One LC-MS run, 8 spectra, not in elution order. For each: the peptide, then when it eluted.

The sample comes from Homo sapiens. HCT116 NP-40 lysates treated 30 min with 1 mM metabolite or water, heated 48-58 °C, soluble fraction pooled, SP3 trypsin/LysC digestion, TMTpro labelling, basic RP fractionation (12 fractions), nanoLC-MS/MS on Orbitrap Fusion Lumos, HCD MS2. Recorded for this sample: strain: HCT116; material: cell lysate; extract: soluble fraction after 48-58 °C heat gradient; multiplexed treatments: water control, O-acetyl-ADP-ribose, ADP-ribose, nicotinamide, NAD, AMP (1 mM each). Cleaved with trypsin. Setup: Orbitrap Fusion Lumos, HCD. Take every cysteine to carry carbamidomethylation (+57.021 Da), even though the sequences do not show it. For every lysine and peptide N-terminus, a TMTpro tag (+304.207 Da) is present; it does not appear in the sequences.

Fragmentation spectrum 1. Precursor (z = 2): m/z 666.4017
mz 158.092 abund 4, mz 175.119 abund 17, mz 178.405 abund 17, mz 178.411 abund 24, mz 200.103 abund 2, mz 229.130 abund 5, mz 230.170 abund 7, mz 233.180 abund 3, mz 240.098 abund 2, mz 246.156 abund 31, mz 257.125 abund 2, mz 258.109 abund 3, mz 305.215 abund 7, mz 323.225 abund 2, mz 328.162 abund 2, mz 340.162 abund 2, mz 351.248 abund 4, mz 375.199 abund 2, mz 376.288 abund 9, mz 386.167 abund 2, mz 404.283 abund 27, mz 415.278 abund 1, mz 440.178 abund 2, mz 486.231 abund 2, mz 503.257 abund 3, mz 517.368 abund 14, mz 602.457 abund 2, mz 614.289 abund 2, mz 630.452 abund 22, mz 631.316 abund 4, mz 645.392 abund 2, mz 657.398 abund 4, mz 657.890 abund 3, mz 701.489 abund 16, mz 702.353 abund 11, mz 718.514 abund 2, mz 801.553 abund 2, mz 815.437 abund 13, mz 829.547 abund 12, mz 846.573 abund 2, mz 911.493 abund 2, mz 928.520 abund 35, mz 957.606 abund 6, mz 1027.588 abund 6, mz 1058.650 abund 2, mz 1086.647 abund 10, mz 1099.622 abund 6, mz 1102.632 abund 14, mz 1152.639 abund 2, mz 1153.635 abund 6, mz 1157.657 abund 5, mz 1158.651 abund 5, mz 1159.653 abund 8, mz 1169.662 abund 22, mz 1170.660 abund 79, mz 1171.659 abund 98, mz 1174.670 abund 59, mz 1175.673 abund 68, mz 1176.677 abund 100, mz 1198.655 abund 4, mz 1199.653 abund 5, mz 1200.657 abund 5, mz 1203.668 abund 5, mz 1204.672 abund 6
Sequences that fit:
* VLLAQQEAR (0.99)
Fragment ions: y1 = 175.12, y2 = 246.16, y3 = 375.20, y4 = 503.26, y5 = 631.32, y6 = 702.35, y7 = 815.44, y8 = 928.52, b1 = 404.28, b2 = 517.37, b3 = 630.45, b4 = 701.49, b5 = 829.55, b6 = 957.61, b7 = 1086.65, y1-17 = 158.09, y2-17 = 229.13, y4-17 = 486.23, y5-17 = 614.29, y8-17 = 911.49, a1 = 376.29, a3 = 602.46, a5 = 801.55, a7 = 1058.65, parent-18(2+) = 657.40, parent-17(2+) = 657.89, internal-AQQ = 328.16, internal-QQE = 386.17, whole tag = 305.22
Elution time: 21.6 minutes

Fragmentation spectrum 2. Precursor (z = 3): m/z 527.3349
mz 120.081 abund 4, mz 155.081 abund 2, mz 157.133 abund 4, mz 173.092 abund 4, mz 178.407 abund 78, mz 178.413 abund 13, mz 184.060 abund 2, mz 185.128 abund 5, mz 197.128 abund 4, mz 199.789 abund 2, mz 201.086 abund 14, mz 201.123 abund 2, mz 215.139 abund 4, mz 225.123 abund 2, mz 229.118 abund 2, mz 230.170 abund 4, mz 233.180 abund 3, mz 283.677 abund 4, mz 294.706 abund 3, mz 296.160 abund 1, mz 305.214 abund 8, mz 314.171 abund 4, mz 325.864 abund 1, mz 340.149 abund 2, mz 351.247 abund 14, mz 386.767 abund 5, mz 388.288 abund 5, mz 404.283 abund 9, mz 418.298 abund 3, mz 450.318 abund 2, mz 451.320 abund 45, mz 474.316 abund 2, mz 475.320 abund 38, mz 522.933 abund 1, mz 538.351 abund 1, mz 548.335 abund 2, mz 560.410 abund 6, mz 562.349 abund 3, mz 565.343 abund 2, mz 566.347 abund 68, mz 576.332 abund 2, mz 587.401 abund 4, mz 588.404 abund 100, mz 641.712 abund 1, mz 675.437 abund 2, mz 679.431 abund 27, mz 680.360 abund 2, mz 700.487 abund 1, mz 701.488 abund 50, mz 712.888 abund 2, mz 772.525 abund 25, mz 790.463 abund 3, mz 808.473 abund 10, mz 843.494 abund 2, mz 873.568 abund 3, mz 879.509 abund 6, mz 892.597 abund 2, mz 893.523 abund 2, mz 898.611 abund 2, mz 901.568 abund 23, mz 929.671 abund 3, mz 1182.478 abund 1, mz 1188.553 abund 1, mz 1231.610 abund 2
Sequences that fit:
* VAILAELDK (0.99)
Fragment ions: y1 = 451.32, y2 = 566.35, y2(2+) = 283.68, y3 = 679.43, y4 = 808.47, y5 = 879.51, b1 = 404.28, b2 = 475.32, b3 = 588.40, b4 = 701.49, b5 = 772.53, b6 = 901.57, y2-18 = 548.34, y4-18 = 790.46, a3 = 560.41, a6 = 873.57, internal-AI-28 = 157.13, internal-AE-28 = 173.09, internal-AI = 185.13, internal-AE = 201.09, internal-LD-28 = 201.12, internal-LD = 229.12, internal-LAE-18 = 296.16, internal-LAE = 314.17, whole tag = 305.21
Elution time: 83.8 minutes

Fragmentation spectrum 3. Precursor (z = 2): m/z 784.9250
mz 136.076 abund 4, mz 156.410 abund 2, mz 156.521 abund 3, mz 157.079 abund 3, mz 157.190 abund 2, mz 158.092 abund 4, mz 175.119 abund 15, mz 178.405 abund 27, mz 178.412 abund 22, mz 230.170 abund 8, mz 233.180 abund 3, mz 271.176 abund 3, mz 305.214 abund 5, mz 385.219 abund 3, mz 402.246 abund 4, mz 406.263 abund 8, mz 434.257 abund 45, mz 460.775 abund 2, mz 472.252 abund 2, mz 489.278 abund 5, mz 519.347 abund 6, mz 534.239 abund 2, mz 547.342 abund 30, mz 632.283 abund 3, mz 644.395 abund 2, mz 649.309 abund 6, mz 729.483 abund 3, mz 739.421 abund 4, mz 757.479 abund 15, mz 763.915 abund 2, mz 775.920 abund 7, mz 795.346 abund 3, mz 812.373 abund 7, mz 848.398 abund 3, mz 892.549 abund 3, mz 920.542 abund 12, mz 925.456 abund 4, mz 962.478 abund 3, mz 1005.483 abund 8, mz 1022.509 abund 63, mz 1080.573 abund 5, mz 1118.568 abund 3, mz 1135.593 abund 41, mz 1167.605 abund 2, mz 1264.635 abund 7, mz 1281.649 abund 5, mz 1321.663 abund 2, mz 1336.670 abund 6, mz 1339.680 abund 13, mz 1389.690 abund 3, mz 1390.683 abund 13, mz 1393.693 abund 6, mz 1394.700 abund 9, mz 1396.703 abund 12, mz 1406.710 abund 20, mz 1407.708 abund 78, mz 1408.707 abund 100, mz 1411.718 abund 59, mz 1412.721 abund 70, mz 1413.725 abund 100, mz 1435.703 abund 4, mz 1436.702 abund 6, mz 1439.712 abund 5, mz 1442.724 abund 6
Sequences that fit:
* ELPLYCSGGLR (0.99)
Fragment ions: y1 = 175.12, y4 = 402.25, y5 = 489.28, y6 = 649.31, y7 = 812.37, y8 = 925.46, y9 = 1022.51, y10 = 1135.59, b1 = 434.26, b2 = 547.34, b3 = 644.40, b4 = 757.48, b5 = 920.54, b6 = 1080.57, b7 = 1167.61, b9 = 1281.65, y1-17 = 158.09, y2-17 = 271.18, y4-17 = 385.22, y5-17 = 472.25, y6-17 = 632.28, y7-17 = 795.35, y9-17 = 1005.48, y10-17 = 1118.57, a1 = 406.26, a2 = 519.35, a4 = 729.48, a5 = 892.55, parent-18(2+) = 775.92, internal-PLYC = 534.24, Imm-Y = 136.08, whole tag = 305.21
Elution time: 46.4 minutes

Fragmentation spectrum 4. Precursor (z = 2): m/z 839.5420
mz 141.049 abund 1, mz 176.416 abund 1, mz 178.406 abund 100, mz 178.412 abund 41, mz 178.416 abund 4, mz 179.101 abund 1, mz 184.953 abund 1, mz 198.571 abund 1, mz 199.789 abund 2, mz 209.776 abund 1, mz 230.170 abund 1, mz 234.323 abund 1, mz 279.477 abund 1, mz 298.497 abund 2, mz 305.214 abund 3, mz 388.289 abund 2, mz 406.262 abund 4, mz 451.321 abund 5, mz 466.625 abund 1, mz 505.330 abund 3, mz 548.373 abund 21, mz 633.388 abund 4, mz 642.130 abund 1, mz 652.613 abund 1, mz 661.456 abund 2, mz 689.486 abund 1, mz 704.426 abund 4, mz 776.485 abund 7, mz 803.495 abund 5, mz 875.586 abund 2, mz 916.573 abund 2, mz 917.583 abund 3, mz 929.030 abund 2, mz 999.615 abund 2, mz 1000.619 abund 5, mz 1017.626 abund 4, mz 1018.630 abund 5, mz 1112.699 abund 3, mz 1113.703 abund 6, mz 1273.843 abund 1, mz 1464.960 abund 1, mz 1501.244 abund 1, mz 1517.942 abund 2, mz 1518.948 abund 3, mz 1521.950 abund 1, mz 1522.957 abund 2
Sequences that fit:
* TVQAVLTIPK (0.99)
Fragment ions: y1 = 451.32, y2 = 548.37, y3 = 661.46, y5 = 875.59, b1 = 406.26, b2 = 505.33, b3 = 633.39, b4 = 704.43, b5 = 803.50, b6 = 916.57, b7 = 1017.63, b7-18 = 999.62, b8-18 = 1112.70, whole tag = 305.21, b7 13C = 1018.63
Elution time: 68.1 minutes

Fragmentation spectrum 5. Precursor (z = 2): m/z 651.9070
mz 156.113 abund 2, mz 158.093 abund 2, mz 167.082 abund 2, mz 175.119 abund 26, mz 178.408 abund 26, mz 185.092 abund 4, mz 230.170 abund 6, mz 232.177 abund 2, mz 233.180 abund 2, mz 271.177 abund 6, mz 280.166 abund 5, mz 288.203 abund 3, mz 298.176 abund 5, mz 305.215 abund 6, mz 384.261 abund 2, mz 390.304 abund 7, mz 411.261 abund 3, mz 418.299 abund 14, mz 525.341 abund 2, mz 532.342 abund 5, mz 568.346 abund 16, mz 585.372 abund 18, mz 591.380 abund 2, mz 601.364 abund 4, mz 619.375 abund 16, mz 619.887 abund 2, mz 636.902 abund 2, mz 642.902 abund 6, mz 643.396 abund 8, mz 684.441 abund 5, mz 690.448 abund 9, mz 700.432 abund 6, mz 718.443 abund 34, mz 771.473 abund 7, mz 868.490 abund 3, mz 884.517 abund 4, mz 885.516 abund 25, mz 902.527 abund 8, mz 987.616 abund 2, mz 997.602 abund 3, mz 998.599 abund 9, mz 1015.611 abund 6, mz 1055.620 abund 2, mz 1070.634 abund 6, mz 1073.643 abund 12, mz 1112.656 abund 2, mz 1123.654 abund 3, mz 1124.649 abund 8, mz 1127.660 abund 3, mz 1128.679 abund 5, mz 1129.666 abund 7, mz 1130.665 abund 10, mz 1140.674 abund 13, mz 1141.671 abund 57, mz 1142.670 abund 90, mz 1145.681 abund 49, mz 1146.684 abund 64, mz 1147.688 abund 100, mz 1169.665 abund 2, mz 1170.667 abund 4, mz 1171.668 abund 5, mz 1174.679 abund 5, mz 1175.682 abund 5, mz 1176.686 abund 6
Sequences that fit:
* LNSVPSILR (0.99)
Fragment ions: y1 = 175.12, y2 = 288.20, y5 = 585.37, y6 = 684.44, y7 = 771.47, y8 = 885.52, b1 = 418.30, b2 = 532.34, b3 = 619.38, b4 = 718.44, b6 = 902.53, b7 = 1015.61, y1-17 = 158.09, y2-17 = 271.18, y3-17 = 384.26, y5-17 = 568.35, y8-17 = 868.49, b3-18 = 601.36, b4-18 = 700.43, b6-18 = 884.52, b7-18 = 997.60, a1 = 390.30, a3 = 591.38, a4 = 690.45, a7 = 987.62, parent-18(2+) = 642.90, parent-17(2+) = 643.40, internal-PSI-18 = 280.17, internal-PSI = 298.18, internal-PSIL = 411.26, whole tag = 305.22
Elution time: 59.6 minutes

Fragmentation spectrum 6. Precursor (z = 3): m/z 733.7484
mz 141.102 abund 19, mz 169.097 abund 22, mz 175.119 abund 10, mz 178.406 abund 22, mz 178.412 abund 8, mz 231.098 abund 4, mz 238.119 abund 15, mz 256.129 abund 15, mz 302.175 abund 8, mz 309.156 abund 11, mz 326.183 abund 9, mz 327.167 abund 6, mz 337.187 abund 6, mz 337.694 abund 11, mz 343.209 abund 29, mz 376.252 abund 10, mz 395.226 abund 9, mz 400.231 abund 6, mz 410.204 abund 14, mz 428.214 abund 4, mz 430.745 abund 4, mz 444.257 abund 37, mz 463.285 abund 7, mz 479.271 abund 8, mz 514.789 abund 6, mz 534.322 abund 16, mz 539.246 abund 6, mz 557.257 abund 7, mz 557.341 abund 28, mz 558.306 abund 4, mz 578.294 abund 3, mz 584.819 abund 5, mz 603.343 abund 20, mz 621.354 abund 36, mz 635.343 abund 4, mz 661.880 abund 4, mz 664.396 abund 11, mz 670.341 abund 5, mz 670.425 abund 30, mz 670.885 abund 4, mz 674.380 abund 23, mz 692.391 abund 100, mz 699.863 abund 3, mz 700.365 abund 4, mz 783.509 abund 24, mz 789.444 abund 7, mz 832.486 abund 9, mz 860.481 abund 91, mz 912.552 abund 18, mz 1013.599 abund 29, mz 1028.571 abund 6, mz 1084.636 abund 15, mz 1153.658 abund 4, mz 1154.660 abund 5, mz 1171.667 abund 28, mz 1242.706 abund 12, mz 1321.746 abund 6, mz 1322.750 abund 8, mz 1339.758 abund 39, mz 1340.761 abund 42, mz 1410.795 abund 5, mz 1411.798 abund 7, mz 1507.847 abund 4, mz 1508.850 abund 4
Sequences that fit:
* ASASAPAPASATEILLTPAR (0.99)
Fragment ions: y1 = 175.12, y3 = 343.21, y4 = 444.26, y5 = 557.34, y6 = 670.43, y7 = 783.51, y8 = 912.55, y9 = 1013.60, y10 = 1084.64, y11 = 1171.67, y12 = 1242.71, y13 = 1339.76, y14 = 1410.80, y15 = 1507.85, b1 = 376.25, b2 = 463.29, b3 = 534.32, b4 = 621.35, b5 = 692.39, b6 = 789.44, b7 = 860.48, b9 = 1028.57, y3-17 = 326.18, y11-18 = 1153.66, y13-18 = 1321.75, b4-18 = 603.34, b5-18 = 674.38, a5 = 664.40, a7 = 832.49, internal-AP-28 = 141.10, internal-AP = 169.10, internal-TE = 231.10, internal-SAP-18 = 238.12, internal-SAP = 256.13, internal-ASAP = 327.17, internal-APAP = 337.19, internal-PASAT = 428.21, internal-PASATE = 557.26, y11-18 13C = 1154.66, y13-18 13C = 1322.75, y13 13C = 1340.76, y14 13C = 1411.80, y15 13C = 1508.85
Elution time: 63.5 minutes

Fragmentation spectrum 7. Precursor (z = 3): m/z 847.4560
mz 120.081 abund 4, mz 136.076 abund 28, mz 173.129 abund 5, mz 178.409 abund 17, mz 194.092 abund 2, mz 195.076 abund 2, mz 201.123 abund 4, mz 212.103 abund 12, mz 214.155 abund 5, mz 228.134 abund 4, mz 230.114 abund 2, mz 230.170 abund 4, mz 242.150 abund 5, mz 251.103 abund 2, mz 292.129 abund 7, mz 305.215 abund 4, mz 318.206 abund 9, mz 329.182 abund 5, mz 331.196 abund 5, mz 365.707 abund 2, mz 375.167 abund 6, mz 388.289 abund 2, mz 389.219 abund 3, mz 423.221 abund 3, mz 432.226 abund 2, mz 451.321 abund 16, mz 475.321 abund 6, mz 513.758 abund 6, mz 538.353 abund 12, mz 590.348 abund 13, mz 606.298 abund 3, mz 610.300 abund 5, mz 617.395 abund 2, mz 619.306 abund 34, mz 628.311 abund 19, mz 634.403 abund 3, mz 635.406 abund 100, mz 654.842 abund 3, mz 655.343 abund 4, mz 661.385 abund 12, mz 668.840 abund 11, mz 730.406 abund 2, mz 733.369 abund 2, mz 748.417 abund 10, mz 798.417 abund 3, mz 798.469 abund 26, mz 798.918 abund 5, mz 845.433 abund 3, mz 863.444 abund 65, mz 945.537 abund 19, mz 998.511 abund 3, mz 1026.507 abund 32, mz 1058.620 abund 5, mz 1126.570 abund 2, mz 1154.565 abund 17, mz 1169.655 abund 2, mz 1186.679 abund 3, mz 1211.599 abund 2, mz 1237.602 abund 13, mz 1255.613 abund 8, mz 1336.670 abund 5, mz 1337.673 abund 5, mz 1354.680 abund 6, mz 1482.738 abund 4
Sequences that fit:
* GIDASDYQTVQIFYPSK (0.99)
Fragment ions: y1 = 451.32, y2 = 538.35, y3 = 635.41, y3(2+) = 318.21, y4 = 798.47, y5 = 945.54, y6 = 1058.62, y7 = 1186.68, b2 = 475.32, b3 = 590.35, b4 = 661.39, b5 = 748.42, b6 = 863.44, b7 = 1026.51, b8 = 1154.57, b9 = 1255.61, b10 = 1354.68, b11 = 1482.74, y3-18 = 617.40, y7-17 = 1169.66, b5-18 = 730.41, b6-18 = 845.43, b9-18 = 1237.60, b10-18 = 1336.67, a7 = 998.51, a8 = 1126.57, internal-TV-28 = 173.13, internal-TV = 201.12, internal-QT-18 = 212.10, internal-QI-28 = 214.16, internal-VQ = 228.13, internal-QT = 230.11, internal-QI = 242.15, internal-YQ = 292.13, internal-QTV = 329.18, internal-QIF = 389.22, Imm-F = 120.08, Imm-Y = 136.08, whole tag = 305.22, b10-18 13C = 1337.67
Elution time: 73.8 minutes

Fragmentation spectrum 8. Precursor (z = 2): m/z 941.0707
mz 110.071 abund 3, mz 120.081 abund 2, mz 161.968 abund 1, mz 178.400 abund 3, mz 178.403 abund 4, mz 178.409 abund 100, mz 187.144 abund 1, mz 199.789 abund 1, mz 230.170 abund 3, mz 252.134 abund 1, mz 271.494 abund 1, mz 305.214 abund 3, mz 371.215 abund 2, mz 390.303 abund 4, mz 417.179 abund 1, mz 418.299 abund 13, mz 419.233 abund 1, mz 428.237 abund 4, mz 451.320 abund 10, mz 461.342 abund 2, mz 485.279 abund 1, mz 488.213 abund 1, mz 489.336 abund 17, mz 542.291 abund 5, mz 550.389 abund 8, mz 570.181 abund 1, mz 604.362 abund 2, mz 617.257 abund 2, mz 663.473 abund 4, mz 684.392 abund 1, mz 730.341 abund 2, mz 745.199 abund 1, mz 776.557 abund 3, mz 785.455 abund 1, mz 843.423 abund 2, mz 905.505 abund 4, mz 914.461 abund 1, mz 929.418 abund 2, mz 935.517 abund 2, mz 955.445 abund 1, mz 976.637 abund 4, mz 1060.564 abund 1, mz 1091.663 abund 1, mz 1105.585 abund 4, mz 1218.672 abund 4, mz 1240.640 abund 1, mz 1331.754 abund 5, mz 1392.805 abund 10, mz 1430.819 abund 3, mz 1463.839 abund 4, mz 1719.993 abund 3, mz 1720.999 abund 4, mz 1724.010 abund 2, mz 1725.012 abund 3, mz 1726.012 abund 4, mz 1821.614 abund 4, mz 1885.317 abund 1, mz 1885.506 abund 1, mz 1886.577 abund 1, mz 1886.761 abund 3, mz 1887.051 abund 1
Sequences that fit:
* LAPGFDAELIVK (0.99)
Fragment ions: y1 = 451.32, y2 = 550.39, y3 = 663.47, y4 = 776.56, y6 = 976.64, y7 = 1091.66, y10 = 1392.81, y11 = 1463.84, b1 = 418.30, b2 = 489.34, b6 = 905.51, b8 = 1105.59, b9 = 1218.67, b10 = 1331.75, b11 = 1430.82, a1 = 390.30, a2 = 461.34, internal-PGFD = 417.18, internal-PGFDA = 488.21, internal-PGFDAE = 617.26, Imm-F = 120.08, whole tag = 305.21
Elution time: 84.1 minutes